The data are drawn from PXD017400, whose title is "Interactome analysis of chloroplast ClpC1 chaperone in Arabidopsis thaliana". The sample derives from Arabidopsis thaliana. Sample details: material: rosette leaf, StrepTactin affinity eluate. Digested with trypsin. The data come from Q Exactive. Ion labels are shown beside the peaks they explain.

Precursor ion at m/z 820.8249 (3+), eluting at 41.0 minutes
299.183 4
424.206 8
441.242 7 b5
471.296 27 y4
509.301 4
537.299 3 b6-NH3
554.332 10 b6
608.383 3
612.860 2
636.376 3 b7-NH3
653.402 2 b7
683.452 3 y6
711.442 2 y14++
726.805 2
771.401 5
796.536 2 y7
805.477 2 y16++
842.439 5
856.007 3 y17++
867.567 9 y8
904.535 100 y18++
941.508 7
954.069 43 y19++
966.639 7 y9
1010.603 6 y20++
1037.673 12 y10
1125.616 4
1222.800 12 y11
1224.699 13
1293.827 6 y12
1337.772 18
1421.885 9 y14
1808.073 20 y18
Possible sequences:
  AAALNIVPTSTGAAK[Carbamidomethyl]AVALVLPNLK	strong
Monoisotopic mass: 2459.4475 Da
Intensity explained: 79%
Cleavages seen: 14 of 24
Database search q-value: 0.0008